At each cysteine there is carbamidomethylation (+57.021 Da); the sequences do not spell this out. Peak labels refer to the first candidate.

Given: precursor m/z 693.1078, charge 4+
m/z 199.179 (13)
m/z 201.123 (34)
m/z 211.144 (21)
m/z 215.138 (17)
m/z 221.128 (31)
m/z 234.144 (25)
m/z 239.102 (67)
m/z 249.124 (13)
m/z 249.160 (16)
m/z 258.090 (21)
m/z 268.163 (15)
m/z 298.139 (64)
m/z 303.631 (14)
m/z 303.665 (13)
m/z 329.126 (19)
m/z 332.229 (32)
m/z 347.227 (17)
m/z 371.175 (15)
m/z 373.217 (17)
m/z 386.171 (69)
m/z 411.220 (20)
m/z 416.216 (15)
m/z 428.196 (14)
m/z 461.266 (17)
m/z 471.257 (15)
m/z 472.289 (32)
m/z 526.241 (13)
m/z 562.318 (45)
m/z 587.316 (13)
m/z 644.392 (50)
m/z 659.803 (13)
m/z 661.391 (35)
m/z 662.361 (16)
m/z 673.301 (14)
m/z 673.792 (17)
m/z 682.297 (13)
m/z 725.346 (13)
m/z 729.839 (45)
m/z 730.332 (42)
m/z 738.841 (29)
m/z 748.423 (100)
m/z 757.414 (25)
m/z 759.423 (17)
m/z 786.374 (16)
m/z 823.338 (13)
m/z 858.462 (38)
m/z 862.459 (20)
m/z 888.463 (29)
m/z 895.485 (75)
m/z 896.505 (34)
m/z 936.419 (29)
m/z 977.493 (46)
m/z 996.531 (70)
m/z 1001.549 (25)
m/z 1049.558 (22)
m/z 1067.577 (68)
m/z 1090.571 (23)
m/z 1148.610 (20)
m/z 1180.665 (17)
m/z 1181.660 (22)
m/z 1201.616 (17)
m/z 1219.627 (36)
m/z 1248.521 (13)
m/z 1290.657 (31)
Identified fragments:
y(3) 332.229
y(4) 461.266
y(5) 562.318
y(6) 661.391
y(7) 748.423
y(8) 895.485
y(9) 996.531
y(10) 1067.577
y(11) 1180.665
b(2) 211.144
b(3) 371.175
b(8) 936.419
b(12)(2+) 659.803
b(14)(2+) 738.841
y(10)-18 1049.558
b(14)-18(2+) 729.839
b(15)-18(2+) 786.374
internal PCA 329.126
internal PCAV 428.196
y(11) M+1 1181.660
Proposed peptide: LPCAVEEHPVGEASILATFSVTEGKK
Reliability: secure, 99%
Molecular formula: C122H197N31O40S; Monoisotopic mass: 2768.4055 Da; Precursor mass error: -1.2 ppm; Explained intensity: 39%; Protein: Translation initiation factor IF-2, mitochondrial (MTIF2, P46199); Residues: 614-639; Organism: Homo sapiens; Observed mass: 2768.402 Da; Residues whose order the peaks leave open: L1-P2, A4-H8, P9-E12, A13-S14, G24-K26
Likely interfering peptide: SLVDLTAVDVPTR/2 at m/z 693.38, with b(2) 201.123, y(3) 373.217, y(4) 472.289, y(5) 587.316, y(7) 757.414, y(8) 858.462

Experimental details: Organisms in this study: Caenorhabditis elegans and Homo sapiens. Proteins were subjected to digestion with trypsin. Measured on Q Exactive HF (HCD).